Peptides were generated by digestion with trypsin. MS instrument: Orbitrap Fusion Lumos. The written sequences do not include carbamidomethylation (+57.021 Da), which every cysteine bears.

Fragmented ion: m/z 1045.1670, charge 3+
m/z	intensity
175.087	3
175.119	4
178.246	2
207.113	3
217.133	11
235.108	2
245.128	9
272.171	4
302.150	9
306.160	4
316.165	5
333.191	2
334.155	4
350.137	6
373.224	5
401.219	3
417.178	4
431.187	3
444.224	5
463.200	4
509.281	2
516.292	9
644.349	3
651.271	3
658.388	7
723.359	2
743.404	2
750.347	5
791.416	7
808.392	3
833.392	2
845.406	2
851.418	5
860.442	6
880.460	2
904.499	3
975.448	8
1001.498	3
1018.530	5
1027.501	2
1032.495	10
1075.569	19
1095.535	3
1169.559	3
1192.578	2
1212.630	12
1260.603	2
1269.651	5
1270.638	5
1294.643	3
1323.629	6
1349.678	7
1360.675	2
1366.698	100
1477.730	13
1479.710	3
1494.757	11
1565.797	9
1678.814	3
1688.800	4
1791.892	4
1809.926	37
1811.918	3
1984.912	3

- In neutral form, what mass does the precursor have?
  3132.479 Da, i.e. (m/z − 1.00728) × 3.

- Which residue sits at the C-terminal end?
  R, arginine.

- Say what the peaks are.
  * 175.119 = y1
* 207.113 = a2
* 217.133 = internal-PF-CO
* 235.108 = b2
* 245.128 = internal-PF
* 272.171 = y2
* 302.150 = internal-PFG
* 316.165 = internal-PFA
* 350.137 = b3
* 401.219 = internal-PFGV
* 417.178 = internal-DPFG
* 444.224 = internal-PFAQ
* 516.292 = y4
* 644.349 = y5
* 651.271 = b6
* 750.347 = b7
* 791.416 = y6
* 904.499 = y7
* 1018.530 = y8
* 1075.569 = y9
* 1192.578 = y22++
* 1212.630 = y10
* 1269.651 = y11
* 1270.638 = y24++
* 1349.678 = y12-NH3
* 1366.698 = y12
* 1477.730 = y13-NH3
* 1494.757 = y13
* 1565.797 = y14
* 1809.926 = y16

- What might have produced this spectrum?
  YADPFGVGSSDLDPFAQPGHGNLFQPFPR
Estimated probability: 99%

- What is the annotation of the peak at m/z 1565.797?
  The identity of the m/z 1565.797 peak is y14: the last 14 residues (AQPGHGNLFQPFPR), charge 1+.

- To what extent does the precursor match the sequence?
  Theoretical m/z 1045.1649; mass error +2.0 ppm.

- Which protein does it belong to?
  Proteasome inhibitor PI31 subunit (g.22732, A0A1B6H0N6, Cuerna arida), residues 186 to 214.

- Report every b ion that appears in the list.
  b2, b3, b6 and b7.